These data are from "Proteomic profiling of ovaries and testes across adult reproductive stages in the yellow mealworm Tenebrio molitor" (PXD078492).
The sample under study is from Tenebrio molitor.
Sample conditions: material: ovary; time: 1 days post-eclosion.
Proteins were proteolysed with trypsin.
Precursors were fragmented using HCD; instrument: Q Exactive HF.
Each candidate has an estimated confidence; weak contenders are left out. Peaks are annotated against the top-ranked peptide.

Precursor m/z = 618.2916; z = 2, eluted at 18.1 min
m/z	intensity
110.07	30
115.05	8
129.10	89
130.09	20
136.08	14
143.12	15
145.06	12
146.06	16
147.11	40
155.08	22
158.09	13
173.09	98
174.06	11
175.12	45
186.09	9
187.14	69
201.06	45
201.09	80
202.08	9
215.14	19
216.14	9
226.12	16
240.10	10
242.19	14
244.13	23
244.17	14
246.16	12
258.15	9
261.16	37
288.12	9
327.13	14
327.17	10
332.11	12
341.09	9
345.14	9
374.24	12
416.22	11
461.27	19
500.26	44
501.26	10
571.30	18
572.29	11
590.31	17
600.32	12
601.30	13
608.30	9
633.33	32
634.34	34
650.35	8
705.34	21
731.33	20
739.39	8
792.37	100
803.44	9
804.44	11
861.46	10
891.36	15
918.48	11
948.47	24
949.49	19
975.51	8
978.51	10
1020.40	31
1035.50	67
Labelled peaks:
mz,ion
792.37,y7
173.09,a2
129.10,y1-H2O
201.09,b2
1035.50,y10
147.11,y1
261.16,y2
948.47,y9
244.13,y2-NH3
705.34,y6
130.09,y1-NH3
461.27,y4
590.31,y5
327.13,b4-H2O
145.06,internal-SG
374.24,y3
332.11,internal-SDE
345.14,b4
288.12,b3
Proposed sequence: AESGVSDESLNK
Conf.: 0.99
Lower-ranked matches: none found
Modified residues: none; Formula: C49H82N14O23; Monoisotopic mass: 1234.5677 Da; Bond coverage: 10 of 11; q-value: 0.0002; Neutral mass: 1234.569 Da